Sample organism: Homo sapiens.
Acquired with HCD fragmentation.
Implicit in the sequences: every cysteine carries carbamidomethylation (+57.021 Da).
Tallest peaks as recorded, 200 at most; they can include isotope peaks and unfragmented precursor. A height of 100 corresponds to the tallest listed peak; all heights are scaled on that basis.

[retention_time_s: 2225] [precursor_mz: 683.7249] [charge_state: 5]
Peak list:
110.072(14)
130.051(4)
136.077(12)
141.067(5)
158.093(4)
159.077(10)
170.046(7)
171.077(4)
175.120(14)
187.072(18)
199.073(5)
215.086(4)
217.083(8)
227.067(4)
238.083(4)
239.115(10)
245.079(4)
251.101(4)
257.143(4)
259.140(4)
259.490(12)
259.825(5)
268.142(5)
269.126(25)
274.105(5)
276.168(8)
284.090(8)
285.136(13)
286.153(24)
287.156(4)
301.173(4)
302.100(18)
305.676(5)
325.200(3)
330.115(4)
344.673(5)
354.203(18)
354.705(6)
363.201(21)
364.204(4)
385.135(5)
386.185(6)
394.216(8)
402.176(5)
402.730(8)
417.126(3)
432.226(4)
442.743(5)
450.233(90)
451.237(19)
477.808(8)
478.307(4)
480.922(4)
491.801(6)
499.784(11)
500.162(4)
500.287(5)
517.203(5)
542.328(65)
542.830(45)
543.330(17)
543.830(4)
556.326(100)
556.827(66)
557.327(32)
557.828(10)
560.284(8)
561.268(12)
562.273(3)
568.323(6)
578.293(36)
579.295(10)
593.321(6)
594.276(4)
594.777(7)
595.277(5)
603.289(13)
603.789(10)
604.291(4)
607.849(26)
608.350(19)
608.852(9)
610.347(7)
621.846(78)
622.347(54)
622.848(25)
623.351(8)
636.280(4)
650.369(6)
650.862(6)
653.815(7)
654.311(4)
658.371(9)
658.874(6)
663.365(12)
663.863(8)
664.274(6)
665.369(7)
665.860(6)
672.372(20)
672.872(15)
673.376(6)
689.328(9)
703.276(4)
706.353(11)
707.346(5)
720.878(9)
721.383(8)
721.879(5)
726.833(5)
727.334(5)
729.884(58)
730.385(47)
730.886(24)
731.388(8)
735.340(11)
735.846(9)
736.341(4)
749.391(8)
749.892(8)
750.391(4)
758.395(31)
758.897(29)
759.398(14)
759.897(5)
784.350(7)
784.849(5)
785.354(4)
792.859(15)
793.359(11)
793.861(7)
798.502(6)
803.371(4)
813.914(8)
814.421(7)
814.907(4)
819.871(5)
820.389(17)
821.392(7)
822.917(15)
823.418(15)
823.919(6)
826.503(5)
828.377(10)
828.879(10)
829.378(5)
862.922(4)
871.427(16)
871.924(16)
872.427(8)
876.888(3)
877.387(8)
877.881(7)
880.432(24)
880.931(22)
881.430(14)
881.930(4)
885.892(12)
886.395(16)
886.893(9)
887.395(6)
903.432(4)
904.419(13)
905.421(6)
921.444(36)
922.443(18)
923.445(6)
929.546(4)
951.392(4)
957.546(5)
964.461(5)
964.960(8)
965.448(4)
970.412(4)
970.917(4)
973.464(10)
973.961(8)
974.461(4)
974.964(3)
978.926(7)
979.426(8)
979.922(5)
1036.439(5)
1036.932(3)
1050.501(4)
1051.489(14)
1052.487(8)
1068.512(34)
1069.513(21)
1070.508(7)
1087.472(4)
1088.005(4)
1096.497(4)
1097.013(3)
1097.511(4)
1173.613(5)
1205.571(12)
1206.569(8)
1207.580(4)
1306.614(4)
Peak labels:
y1 +R: 175.120
y2 +T: 276.168
y3 +S: 363.201
y4 +S: 450.233
y5 +Q: 578.293
y6 +Q: 706.353
y7 +N: 820.389
y8 +T: 921.444
y9 +F: 1068.512
y10 +H: 1205.571
y10^2+: 603.289
y11 +T: 1306.614
y11^2+: 653.815
y12^2+ +Y: 735.340
y13^2+ +D: 792.859
y14^2+ +A: 828.377
y15^2+ +D: 885.892
y17^2+ +GE: 978.926
y18^2+ +D: 1036.439
b2 +ER: 286.153
b5 +PAR: 610.347
b5^2+: 305.676
b6^2+ +P: 354.203
b7^2+ +P: 402.730
b8^3+ +P: 301.173
b9^2+ +P: 499.784
b10^2+ +I: 556.326
b11^2+ +M: 621.846
b12^2+ +T: 672.372
b13^2+ +D: 729.884
b14^2+ +G: 758.395
b15^2+ +E: 822.917
b16^2+ +D: 880.432
b18^2+ +AD: 973.464
y1-NH3: 158.093
y2-NH3: 259.140
y4-H2O: 432.226
y5-H2O: 560.284
y5-NH3: 561.268
y6-NH3: 689.328
y6-H2O^2+: 344.673
y7-NH3: 803.371
y8-H2O: 903.432
y8-NH3: 904.419
y9-H2O: 1050.501
y9-NH3: 1051.489
y10-NH3^2+: 594.777
y12-NH3^2+: 726.833
y13-NH3^2+: 784.350
y14-NH3^2+: 819.871
y15-H2O^2+: 876.888
y15-NH3^2+: 877.387
y17-NH3^2+: 970.412
b2-H2O: 268.142
b2-NH3: 269.126
b5-NH3: 593.321
b7-NH3^2+: 394.216
b8-NH3^2+: 442.743
b12-H2O^2+: 663.365
b13-H2O^2+: 720.878
b14-H2O^2+: 749.391
b15-H2O^2+: 813.914
b16-H2O^2+: 871.427
b18-H2O^2+: 964.461
b20-NH3^2+: 1097.013
internal GE-CO: 159.077
internal GE: 187.072
internal TD-H2O: 199.073
internal TD: 217.083
internal ED-H2O: 227.067
internal TH: 239.115
internal ED: 245.079
internal HF-CO: 257.143
internal TDG: 274.105
internal DGE-H2O: 284.090
internal HF: 285.136
internal DGE: 302.100
internal RPA: 325.200
internal THF: 386.185
internal DGED: 417.126
internal DYTH: 517.203
imm H: 110.072
imm Y: 136.077
b2 M+1: 287.156
b6^2+ M+1: 354.705
y3 M+1: 364.204
y4 M+1: 451.237
b9^2+ M+1: 500.287
b10^2+ M+1: 556.827
b10^2+ M+2: 557.327
b10^2+ M+3: 557.828
y5-NH3 M+1: 562.273
y5 M+1: 579.295
y10-NH3^2+ M+1: 595.277
y10^2+ M+1: 603.789
y10^2+ M+2: 604.291
b11^2+ M+1: 622.347
b11^2+ M+2: 622.848
b11^2+ M+3: 623.351
y11^2+ M+1: 654.311
b12-H2O^2+ M+1: 663.863
b12^2+ M+1: 672.872
b12^2+ M+2: 673.376
b13-H2O^2+ M+1: 721.383
b13-H2O^2+ M+2: 721.879
y12-NH3^2+ M+1: 727.334
b13^2+ M+1: 730.385
b13^2+ M+2: 730.886
b13^2+ M+3: 731.388
y12^2+ M+1: 735.846
b14-H2O^2+ M+1: 749.892
b14-H2O^2+ M+2: 750.391
b14^2+ M+1: 758.897
b14^2+ M+2: 759.398
b14^2+ M+3: 759.897
y13-NH3^2+ M+1: 784.849
y13-NH3^2+ M+2: 785.354
y13^2+ M+1: 793.359
y13^2+ M+2: 793.861
b15-H2O^2+ M+1: 814.421
y7 M+1: 821.392
b15^2+ M+1: 823.418
b15^2+ M+2: 823.919
y14^2+ M+1: 828.879
y14^2+ M+2: 829.378
b16-H2O^2+ M+1: 871.924
b16-H2O^2+ M+2: 872.427
y15-NH3^2+ M+1: 877.881
b16^2+ M+1: 880.931
b16^2+ M+2: 881.430
b16^2+ M+3: 881.930
y15^2+ M+1: 886.395
y15^2+ M+2: 886.893
y15^2+ M+3: 887.395
y8-NH3 M+1: 905.421
y8 M+1: 922.443
y8 M+2: 923.445
b18-H2O^2+ M+1: 964.960
y17-NH3^2+ M+1: 970.917
b18^2+ M+1: 973.961
b18^2+ M+2: 974.461
b18^2+ M+3: 974.964
y17^2+ M+1: 979.426
y17^2+ M+2: 979.922
y18^2+ M+1: 1036.932
y9-NH3 M+1: 1052.487
y9 M+1: 1069.513
y9 M+2: 1070.508
b20-NH3^2+ M+1: 1097.511
y10 M+1: 1206.569
y10 M+2: 1207.580
Sequence: ERPARPPPPIMTDGEDADYTHFTNQQSSTR
Est. probability: 99%
Formula: C144H220N44O51S
Calculated mass: 3413.5695 Da
Share of listed intensity explained: 83%
Bond coverage: 26 of 29
Precursor neutral mass: 3413.588 Da
Stretches of unproven order: E1-R2, P3-R5